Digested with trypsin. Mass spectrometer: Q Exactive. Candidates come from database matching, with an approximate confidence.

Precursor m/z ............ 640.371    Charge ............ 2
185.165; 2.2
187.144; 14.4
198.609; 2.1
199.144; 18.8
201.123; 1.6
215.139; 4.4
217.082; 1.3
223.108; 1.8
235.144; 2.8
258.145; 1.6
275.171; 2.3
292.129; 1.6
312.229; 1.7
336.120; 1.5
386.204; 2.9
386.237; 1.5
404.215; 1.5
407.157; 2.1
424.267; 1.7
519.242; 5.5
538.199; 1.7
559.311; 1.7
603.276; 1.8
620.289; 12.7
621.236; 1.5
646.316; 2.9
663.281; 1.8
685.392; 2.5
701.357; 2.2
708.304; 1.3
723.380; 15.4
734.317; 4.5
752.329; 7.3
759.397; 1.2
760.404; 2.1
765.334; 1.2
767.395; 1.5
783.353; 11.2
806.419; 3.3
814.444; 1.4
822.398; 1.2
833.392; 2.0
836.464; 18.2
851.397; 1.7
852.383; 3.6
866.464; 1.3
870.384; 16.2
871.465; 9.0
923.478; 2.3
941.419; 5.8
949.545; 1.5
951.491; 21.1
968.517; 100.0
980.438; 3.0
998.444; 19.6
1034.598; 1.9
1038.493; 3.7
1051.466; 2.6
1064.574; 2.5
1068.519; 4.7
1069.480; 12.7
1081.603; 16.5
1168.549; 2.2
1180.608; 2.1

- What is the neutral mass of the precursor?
  1278.727 Da, calculated as (m/z − 1.00728) × 2.

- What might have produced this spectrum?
  VVLPGIRPSDLN
Assignment confidence: 99%
Other possibilities: none found

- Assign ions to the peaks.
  [(199.144, "b2"), (312.229, "b3"), (424.267, "int. PGIR"), (701.357, "y6"), (814.444, "y7"), (871.465, "y8"), (951.491, "y9-NH3"), (968.517, "y9"), (1034.598, "b10"), (1064.574, "y10-NH3"), (1081.603, "y10")]

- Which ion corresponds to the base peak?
  The peak at m/z 968.517 is assigned to y9, which represents the last 9 residues (PGIRPSDLN), charge 1+.

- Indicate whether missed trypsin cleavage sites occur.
  No, none.

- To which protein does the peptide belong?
  Probable endolytic peptidoglycan transglycosylase RlpA (rlpA, A0A0B7H2L3, Treponema phagedenis), residues 349 to 360.